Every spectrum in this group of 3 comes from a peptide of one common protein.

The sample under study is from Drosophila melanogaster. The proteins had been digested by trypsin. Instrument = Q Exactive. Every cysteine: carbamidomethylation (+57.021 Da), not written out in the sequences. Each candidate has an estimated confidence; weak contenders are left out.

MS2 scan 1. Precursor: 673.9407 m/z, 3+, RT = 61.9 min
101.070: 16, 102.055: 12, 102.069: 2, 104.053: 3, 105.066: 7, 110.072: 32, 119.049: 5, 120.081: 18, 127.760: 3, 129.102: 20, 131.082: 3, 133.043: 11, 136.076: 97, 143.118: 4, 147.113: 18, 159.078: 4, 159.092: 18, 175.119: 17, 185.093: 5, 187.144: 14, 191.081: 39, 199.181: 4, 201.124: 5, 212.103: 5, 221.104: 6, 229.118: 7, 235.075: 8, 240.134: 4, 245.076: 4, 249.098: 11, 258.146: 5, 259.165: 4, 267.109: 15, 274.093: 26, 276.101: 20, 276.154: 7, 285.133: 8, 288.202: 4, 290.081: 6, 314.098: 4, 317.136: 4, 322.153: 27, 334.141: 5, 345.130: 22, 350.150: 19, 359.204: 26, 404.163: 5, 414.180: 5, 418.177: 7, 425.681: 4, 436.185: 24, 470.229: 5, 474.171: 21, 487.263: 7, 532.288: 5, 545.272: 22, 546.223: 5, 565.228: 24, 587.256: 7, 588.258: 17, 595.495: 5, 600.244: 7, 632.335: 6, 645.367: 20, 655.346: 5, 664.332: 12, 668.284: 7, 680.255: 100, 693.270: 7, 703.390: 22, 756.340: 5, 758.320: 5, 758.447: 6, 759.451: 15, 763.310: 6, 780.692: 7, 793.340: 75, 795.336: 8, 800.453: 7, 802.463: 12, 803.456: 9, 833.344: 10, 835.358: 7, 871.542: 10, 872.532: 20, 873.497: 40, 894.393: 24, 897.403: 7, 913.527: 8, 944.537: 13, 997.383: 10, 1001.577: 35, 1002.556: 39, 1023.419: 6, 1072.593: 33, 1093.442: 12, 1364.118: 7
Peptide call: YWEHFSM[Oxidation]ETLDECEK
Estimated probability: 99%
Peak annotations: y1 147.11, y2 276.15, y3 436.19, y4 565.23, y5 680.26, y6 793.34, y7 894.39, y8 1023.42, b2 350.15, b5 763.31, b6++ 425.68, b7 997.38, y1-H2O 129.10, y2-H2O 258.15, y3-H2O 418.18, a2 322.15, EHF internal 414.18, imm E 102.06, imm M 104.05, imm H 110.07, imm F 120.08, imm C(cam) 133.04, imm Y 136.08, imm W 159.09
Probably co-isolated: GAM[Oxidation]AGAAVCVGVLR (2+), giving y1 175.12, b3 276.10, y2 288.20, b5 404.16, y6 703.39, y7 802.46, y8 873.50, y9 944.54, y11 1072.59

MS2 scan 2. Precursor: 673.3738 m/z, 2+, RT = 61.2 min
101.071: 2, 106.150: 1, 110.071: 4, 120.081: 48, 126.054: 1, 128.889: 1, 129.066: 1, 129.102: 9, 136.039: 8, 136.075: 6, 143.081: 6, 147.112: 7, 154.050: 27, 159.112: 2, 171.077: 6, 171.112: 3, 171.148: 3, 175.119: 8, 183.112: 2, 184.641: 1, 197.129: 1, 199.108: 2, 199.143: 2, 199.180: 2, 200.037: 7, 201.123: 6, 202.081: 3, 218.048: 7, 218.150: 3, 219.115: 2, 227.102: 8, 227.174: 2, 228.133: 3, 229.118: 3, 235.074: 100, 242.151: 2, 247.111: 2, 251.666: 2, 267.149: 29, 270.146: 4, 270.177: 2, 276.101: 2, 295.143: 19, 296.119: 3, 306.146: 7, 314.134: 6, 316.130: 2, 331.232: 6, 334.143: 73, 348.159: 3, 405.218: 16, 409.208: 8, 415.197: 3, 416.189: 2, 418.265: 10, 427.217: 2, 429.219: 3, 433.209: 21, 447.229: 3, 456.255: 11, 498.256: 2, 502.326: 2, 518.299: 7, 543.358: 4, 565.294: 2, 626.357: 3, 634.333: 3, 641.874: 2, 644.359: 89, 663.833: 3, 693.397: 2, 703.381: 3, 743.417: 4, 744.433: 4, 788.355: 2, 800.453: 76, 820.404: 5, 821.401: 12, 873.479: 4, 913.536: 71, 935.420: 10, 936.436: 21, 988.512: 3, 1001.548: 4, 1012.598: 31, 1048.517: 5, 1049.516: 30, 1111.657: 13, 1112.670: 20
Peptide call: SM[Oxidation]VVLGVPESIAK
Estimated probability: 99%
Peak annotations: y1 147.11, y2 218.15, y3 331.23, y4 418.27, y6 644.36, y8 800.45, y9 913.54, y10 1012.60, y11 1111.66, b2 235.07, b3 334.14, b4 433.21, y1-H2O 129.10, y2-NH3 201.12, y6-H2O 626.36, b2-CH4SO 171.08, b3-CH4SO 270.15, b3-H2O 316.13, b4-H2O 415.20, a3 306.15, a4 405.22, LG internal 171.11, VV-CO internal 171.15, VP internal 197.13, PE-CO internal 199.11, VV internal 199.14, M[Oxidation]V-CO internal 219.12, PE internal 227.10, M[Oxidation]V internal 247.11, PES internal 314.13, PESI internal 427.22, PESIA internal 498.26

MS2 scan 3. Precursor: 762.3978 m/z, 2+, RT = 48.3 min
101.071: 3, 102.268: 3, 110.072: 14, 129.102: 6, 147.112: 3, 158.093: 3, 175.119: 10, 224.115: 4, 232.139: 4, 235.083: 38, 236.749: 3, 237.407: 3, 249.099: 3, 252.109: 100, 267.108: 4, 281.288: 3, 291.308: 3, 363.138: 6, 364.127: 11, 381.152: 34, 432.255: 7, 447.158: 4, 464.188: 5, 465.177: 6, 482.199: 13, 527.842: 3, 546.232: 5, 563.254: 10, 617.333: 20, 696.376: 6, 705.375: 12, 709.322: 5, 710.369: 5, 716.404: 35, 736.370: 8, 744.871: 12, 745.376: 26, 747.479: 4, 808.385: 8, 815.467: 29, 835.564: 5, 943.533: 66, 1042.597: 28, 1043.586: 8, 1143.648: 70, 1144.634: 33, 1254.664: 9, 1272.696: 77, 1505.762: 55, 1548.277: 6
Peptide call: NHETVQVVNASLGR
Estimated probability: 99%
Peak annotations: y1 175.12, y2 232.14, y4 432.26, y6 617.33, y7 716.40, y8 815.47, y9 943.53, y10 1042.60, y11 1143.65, y12 1272.70, y13++ 705.38, b2 252.11, b3 381.15, b4 482.20, b6 709.32, b7 808.39, y1-NH3 158.09, y12-H2O 1254.66, y13-H2O++ 696.38, b2-NH3 235.08, b3-H2O 363.14, b3-NH3 364.13, b4-H2O 464.19, b4-NH3 465.18, b5-H2O 563.25, a2 224.12, HE-H2O internal 249.10, HE internal 267.11, imm Q 101.07, imm H 110.07

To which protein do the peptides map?
Tektin (Tektin-A, Q9V3M9).

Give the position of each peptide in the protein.
NHETVQVVNASLGR (196-209), SMVVLGVPESIAK (277-289), YWEHFSMETLDECEK (392-406).

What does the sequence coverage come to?
42 of its 585 residues (7%).